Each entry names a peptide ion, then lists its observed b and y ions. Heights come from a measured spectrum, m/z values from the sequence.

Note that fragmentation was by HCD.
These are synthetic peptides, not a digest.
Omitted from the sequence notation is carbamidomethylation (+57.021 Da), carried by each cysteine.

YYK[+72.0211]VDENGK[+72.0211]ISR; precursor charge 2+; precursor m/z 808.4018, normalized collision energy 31
> (175.119 214) = y1
> (262.151 256) = y2
> (327.134 163) = b2
> (375.235 145) = y3
> (527.250 768) = b3
> (575.351 14) = y4
> (626.318 53) = b4
> (632.373 150) = y5
> (645.338 37) = y10^2
> (726.870 40) = y11^2
> (741.345 34) = b5
> (746.416 204) = y6
> (875.458 289) = y7
> (984.431 6) = b7
> (990.485 920) = y8
> (1041.452 17) = b8
> (1089.553 999) = y9
> (1289.670 459) = y10
> (1452.733 5) = y11

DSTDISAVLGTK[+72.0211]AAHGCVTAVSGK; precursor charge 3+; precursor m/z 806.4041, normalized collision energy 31
> (147.113 719) = y1
> (203.066 701) = b2
> (291.166 841) = y3
> (304.114 152) = b3
> (390.235 148) = y4
> (419.141 788) = b4
> (532.225 232) = b5
> (579.290 156) = y12^2
> (619.257 139) = b6
> (690.294 361) = b7
> (758.383 135) = y15^2
> (770.386 128) = b15^2
> (789.362 999) = b8
> (902.447 151) = b9
> (959.468 17) = b10
> (1086.536 20) = y11
> (1108.073 29) = y22^2
> (1157.573 131) = y12
> (1331.669 29) = b13

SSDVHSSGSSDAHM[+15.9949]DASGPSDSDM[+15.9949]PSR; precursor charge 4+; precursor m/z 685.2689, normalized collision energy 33
> (175.071 96) = b2
> (175.119 136) = y1
> (180.106 64) = y3^2
> (253.623 80) = y4^2
> (262.151 78) = y2
> (290.098 184) = b3
> (311.137 60) = y5^2
> (354.653 74) = y6^2
> (359.204 999) = y3
> (389.167 52) = b4
> (412.166 19) = y7^2
> (466.191 13) = b10^2
> (504.209 257) = y9^2
> (506.192 55) = b15^3
> (506.239 471) = y4
> (523.705 38) = b11^2
> (526.226 318) = b5
> (529.871 13) = b16^3
> (532.719 49) = y10^2
> (558.881 19) = b17^3
> (577.889 21) = b18^3
> (613.258 162) = b6
> (621.266 401) = y5
> (627.753 118) = b13^2
> (632.244 14) = y18^3
> (639.250 11) = b20^3
> (669.267 53) = y13^2
> (700.290 61) = b7
> (701.270 127) = b14^2
> (708.298 466) = y6
> (757.311 70) = b8
> (758.784 393) = b15^2
> (794.302 453) = b16^2
> (811.315 19) = y15^2
> (823.325 454) = y7
> (837.818 263) = b17^2
> (844.343 55) = b9
> (866.329 763) = b18^2
> (910.357 462) = y8
> (914.856 13) = b19^2
> (931.375 25) = b10
> (958.372 46) = b20^2
> (1007.410 60) = y9
> (1015.885 71) = b21^2
> (1046.402 201) = b11
> (1064.431 16) = y10
> (1116.915 53) = b23^2
> (1117.439 210) = b12
> (1151.463 16) = y11
> (1254.498 75) = b13

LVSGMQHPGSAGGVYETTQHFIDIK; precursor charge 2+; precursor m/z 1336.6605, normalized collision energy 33
> (147.113 189) = y1
> (260.197 209) = y2
> (375.224 167) = y3
> (488.308 197) = y4
> (616.312 169) = b6
> (635.376 604) = y5
> (753.371 999) = b7
> (772.435 513) = y6
> (960.479 222) = y18^2
> (1019.476 211) = b20^2
> (1065.515 266) = b11
> (1207.066 538) = b23^2
> (1570.732 233) = b16
> (1919.950 450) = y18